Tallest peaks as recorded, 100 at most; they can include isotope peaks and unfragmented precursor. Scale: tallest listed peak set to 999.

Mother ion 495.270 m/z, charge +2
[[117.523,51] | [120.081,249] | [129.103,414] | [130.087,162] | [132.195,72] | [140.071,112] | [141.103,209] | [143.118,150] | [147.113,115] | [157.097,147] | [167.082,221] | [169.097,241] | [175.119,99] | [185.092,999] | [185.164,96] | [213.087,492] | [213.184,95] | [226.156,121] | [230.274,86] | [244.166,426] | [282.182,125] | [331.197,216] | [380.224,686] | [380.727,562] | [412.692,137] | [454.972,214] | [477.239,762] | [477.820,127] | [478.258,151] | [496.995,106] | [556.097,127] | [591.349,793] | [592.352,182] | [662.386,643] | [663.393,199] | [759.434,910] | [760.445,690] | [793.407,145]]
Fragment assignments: y1 147.113, y2 244.166, y3 331.197, y4 478.258, y5 591.349, y6 662.386, y7 759.434, y7++ 380.224, y1-H2O 129.103, y1-NH3 130.087, y2-H2O 226.156, b2-H2O 213.087, internal-PA-CO 141.103, internal-SP-CO 157.097, internal-SP-H2O 167.082, internal-PA 169.097, internal-SP 185.092, internal-PAL 282.182, Imm-F 120.081, y7++ isotope 380.727, y5 isotope 592.352, y6 isotope 663.393, y7 isotope 760.445
Peptide call: [Acetyl]-STPALFSPK, probability 0.99
Mods: acetylation on the N-terminus | Elemental formula: C46H72N10O14 | Calculated monoisotopic mass: 988.5229 Da | Matched intensity: 79% | From protein: Apoptosis facilitator Bcl-2-like protein 14 (BCL2L14, Q9BZR8) | Organism: Homo sapiens | Measured neutral mass: 988.525 Da | Stretches of unproven order: S1-T2

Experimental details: Sampled organism(s): Homo sapiens. Digest: trypsin. The method of fragmentation was HCD.